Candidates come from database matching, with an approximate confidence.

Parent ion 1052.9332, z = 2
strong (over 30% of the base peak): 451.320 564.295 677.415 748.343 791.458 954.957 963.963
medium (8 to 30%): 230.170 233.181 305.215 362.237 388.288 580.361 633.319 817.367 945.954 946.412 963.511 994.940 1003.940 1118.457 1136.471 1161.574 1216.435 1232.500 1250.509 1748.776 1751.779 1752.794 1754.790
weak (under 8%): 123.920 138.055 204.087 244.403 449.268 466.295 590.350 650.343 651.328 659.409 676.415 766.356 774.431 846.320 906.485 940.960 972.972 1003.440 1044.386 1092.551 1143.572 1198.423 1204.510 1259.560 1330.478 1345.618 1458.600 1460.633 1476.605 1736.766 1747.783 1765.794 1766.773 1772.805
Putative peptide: [+304.2071]-GSDS[+79.9663]DS[+79.9663]EGDNPEK[+304.2071]
Probability correct: 0.99
Theoretical neutral mass: 2103.8532 Da; Precursor mass error: -0.6 ppm; Bonds covered: 11 of 12; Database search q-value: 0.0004; Source protein: Vacuolar protein sorting-associated protein 4A (VPS4A, Q9UN37); Species: Homo sapiens; Residues whose order the peaks leave open: S4-D5
Ions assigned: 305.215 (intact tag), 362.237 (b1), 449.268 (b2), 451.320 (y1), 564.295 (b3), 580.361 (y2), 633.319 (b4-H3PO4), 659.409 (y3-H2O), 677.415 (y3), 748.343 (b5-H3PO4), 774.431 (y4-NH3), 791.458 (y4), 846.320 (b5), 906.485 (y5), 963.511 (y6), 1003.940 (precursor-H3PO4++), 1044.386 (b7-H3PO4), 1092.551 (y7), 1161.574 (y8-H3PO4), 1216.435 (b9-H3PO4), 1330.478 (b10-H3PO4)

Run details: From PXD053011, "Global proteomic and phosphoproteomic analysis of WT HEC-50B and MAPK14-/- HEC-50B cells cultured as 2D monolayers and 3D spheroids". Taxonomy: Homo sapiens. The sample: strain: HEC-50B; material: cells; time: 12 days culture; extract: phosphopeptides (Fe-NTA enrichment); mixed conditions: wild type and MAPK14 knockout, 2D monolayer and 3D spheroid; fraction: 2. The protein sample was treated with trypsin for digestion. Which instrument and fragmentation? Orbitrap Exploris 480 and HCD.